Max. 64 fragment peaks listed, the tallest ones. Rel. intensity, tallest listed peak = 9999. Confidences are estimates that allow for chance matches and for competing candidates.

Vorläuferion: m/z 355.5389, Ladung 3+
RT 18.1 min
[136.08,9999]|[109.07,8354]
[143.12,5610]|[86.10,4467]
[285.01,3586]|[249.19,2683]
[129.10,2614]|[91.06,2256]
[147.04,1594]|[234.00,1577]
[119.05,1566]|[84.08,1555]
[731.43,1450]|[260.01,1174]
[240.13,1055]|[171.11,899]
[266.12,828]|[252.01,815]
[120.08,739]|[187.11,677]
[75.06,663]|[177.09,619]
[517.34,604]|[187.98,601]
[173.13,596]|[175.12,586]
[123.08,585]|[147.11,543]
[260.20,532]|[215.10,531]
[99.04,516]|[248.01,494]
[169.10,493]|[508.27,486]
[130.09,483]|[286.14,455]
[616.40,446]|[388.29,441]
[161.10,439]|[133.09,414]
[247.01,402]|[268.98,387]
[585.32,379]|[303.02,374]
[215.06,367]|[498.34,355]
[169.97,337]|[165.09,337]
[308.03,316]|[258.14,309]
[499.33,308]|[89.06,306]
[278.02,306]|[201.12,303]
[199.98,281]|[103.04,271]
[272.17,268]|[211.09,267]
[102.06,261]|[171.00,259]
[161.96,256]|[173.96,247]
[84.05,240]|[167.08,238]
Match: YGIDVEKLK
Match confidence: very strong
Modified residues: none | Formula: C49H81N11O15 | Calculated mass: 1063.5914 Da | Mass error: +3.3 ppm | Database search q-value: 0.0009 | Organism: Nitrospira moscoviensis | Neutral mass: 1063.595 Da
Identified fragments: 84.05 [immonium E-H2O], 84.08 [immonium K-NH3], 86.10 [immonium L/I], 102.06 [immonium E], 129.10 [y1-H2O], 130.09 [y1-NH3], 136.08 [immonium Y], 147.11 [y1], 260.20 [y2], 286.14 [int GID], 388.29 [y3], 499.33 [y4-H2O], 517.34 [y4], 616.40 [y5], 731.43 [y6]

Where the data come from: Source species: Nitrospira moscoviensis. The sample: strain: M-1; genome: NZ_CP011801.1; material: cells; medium: NOB mineral salts medium with nitrite; setting: membrane bioreactor, steady state; extract: membrane protein fraction (DDM solubilised). Digestion of the proteins employed trypsin. Recorded on Q Exactive.